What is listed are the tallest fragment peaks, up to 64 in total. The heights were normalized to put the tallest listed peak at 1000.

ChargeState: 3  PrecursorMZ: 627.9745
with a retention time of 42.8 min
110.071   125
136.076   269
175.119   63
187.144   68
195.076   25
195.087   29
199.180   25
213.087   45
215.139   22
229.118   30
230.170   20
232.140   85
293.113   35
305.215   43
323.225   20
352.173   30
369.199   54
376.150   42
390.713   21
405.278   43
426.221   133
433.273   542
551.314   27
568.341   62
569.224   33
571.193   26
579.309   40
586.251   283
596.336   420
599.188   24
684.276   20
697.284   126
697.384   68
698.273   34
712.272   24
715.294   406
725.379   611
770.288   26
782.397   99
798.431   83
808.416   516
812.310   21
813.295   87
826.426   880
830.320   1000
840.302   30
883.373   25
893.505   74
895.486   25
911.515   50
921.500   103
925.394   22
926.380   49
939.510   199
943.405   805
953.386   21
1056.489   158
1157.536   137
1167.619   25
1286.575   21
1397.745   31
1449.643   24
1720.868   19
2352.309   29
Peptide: [TMTpro]-QYETIIDEC[Carbamidomethyl]GHGR
Match confidence: 0.99
Lower-ranked matches: none in contention
Taxon: Rattus norvegicus
Precursor neutral mass: 1880.902 Da
Fragment assignments: {"y7": 830.320, "b4": 826.426, "y8": 943.405, "b3": 725.379, "b1": 433.273, "b4-H2O": 808.416, "b2": 596.336, "y6": 715.294, "y5": 586.251, "imm. Y": 136.076, "b5": 939.510, "y9": 1056.489, "y10": 1157.536, "y4": 426.221, "y6-H2O": 697.284, "imm. H": 110.071, "b5-H2O": 921.500, "y7-NH3": 813.295, "y2": 232.140, "a4": 798.431, "internal TI-CO": 187.144, "a3": 697.384, "y1": 175.119, "a2": 568.341, "y3": 369.199, "a5": 911.515, "y8-NH3": 926.380, "a1": 405.278, "whole tag": 305.215, "b2-NH3": 579.309, "internal YE": 293.113, "y6-NH3": 698.273, "y5-NH3": 569.224, "internal ID": 229.118, "y3-NH3": 352.173, "internal GH": 195.087, "b7": 1167.619, "y12": 1449.643, "y8-H2O": 925.394, "internal TI": 215.139, "y7-H2O": 812.310, "y11": 1286.575}

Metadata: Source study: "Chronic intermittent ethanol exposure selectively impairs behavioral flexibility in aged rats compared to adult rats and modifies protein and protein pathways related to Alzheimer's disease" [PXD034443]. organism=Rattus norvegicus. The sample: material: hippocampus; time: aged (70 weeks old at start); tmt mix: ethanol gavage and water gavage rats; fraction: 11. The peptides come from proteins digested with trypsin. The measurements were made on Q Exactive HF.